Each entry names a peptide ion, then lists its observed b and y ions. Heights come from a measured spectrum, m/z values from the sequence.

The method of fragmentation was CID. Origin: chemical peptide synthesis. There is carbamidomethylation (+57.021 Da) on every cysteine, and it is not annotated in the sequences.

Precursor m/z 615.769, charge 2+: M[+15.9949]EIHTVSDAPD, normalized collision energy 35
<pre>
[231.098,50] y2
[277.085,1] b2
[302.135,6] y3
[364.176,1] b6^2
[390.169,1] b3
[407.692,1] b7^2
[417.162,1] y4
[421.188,1] y8^2
[465.205,2] b8^2
[477.730,1] y9^2
[500.724,6] b9^2
[504.194,4] y5
[527.228,1] b4
[542.251,1] y10^2
[549.250,9] b10^2
[603.262,1] y6
[628.276,1] b5
[704.310,1] y7
[727.344,7] b6
[814.376,3] b7
[841.369,1] y8
[929.403,13] b8
[954.453,1] y9
[1000.440,100] b9
[1083.495,1] y10
</pre>

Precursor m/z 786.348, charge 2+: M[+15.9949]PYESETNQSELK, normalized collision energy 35
<pre>
[245.095,3] b2
[260.197,9] y2
[389.239,4] y3
[408.159,9] b3
[410.214,1] y7^2
[476.271,12] y4
[518.251,2] y9^2
[537.201,19] b4
[582.773,1] y10^2
[604.330,9] y5
[624.233,5] b5
[664.304,17] y11^2
[712.831,20] y12^2
[718.373,28] y6
[753.276,12] b6
[819.421,50] y7
[854.324,3] b7
[948.463,26] y8
[968.367,3] b8
[1035.495,100] y9
[1096.425,3] b9
[1164.538,41] y10
[1183.457,2] b10
[1312.500,10] b11
[1327.601,27] y11
[1424.654,5] y12
[1425.584,7] b12
</pre>

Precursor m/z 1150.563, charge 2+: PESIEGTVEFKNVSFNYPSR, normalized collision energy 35
<pre>
[359.204,10] y3
[427.219,4] b4
[522.267,18] y4
[556.261,10] b5
[606.312,1] y10^2
[609.306,1] b11^2
[613.283,2] b6
[636.310,12] y5
[666.328,1] b12^2
[679.846,4] y11^2
[714.330,3] b7
[715.862,1] b13^2
[744.367,2] y12^2
[759.378,3] b14^2
[783.378,19] y6
[793.902,3] y13^2
[813.399,5] b8
[844.426,1] y14^2
[870.410,92] y7
[872.936,17] y15^2
[889.933,4] b16^2
[942.441,10] b9
[969.479,36] y8
[971.465,7] b17^2
[994.000,12] y17^2
[1019.991,5] b18^2
[1063.507,1] b19^2
[1083.522,100] y9
[1089.510,10] b10
[1102.037,6] y19^2
[1211.617,57] y10
[1217.605,25] b11
[1331.648,9] b12
[1358.685,76] y11
[1430.716,40] b13
[1487.728,75] y12
[1517.748,10] b14
[1586.796,25] y13
[1664.817,6] b15
[1687.844,6] y14
[1744.865,38] y15
[1778.859,7] b16
[1873.908,13] y16
[1941.923,13] b17
[1986.992,1] y17
</pre>

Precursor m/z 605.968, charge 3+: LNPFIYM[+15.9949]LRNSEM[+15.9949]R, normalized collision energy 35
<pre>
[175.119,1] y1
[226.102,1] y3^2
[228.134,8] b2
[269.618,1] y4^2
[322.154,1] y2
[325.187,1] b3
[404.690,1] y6^2
[451.197,1] y3
[461.232,1] y7^2
[472.255,1] b4
[534.750,1] y8^2
[538.229,1] y4
[582.815,1] b9^2
[585.340,2] b5
[616.282,4] y9^2
[639.837,1] b10^2
[652.272,1] y5
[672.824,3] y10^2
[683.353,1] b11^2
[746.358,3] y11^2
[747.874,1] b12^2
[748.403,1] b6
[794.884,100] y12^2
[808.373,1] y6
[821.392,1] b13^2
[851.906,1] y13^2
[895.438,1] b7
[921.457,1] y7
[1008.522,1] b8
[1164.623,1] b9
[1344.640,1] y10
[1365.698,1] b11
</pre>

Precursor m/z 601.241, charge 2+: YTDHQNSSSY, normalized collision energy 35
<pre>
[182.081,34] y1
[265.118,5] b2
[269.113,71] y2
[323.135,1] b5^2
[356.145,14] y3
[380.145,5] b3
[380.156,5] b6^2
[423.672,11] b7^2
[443.177,12] y4
[467.188,15] b8^2
[469.186,6] y8^2
[510.704,100] b9^2
[517.204,23] b4
[519.710,18] y9^2
[557.220,16] y5
[645.263,24] b5
[685.279,25] y6
[759.306,48] b6
[822.338,9] y7
[846.338,52] b7
[933.370,98] b8
[937.365,18] y8
[1020.402,48] b9
[1038.412,4] y9
</pre>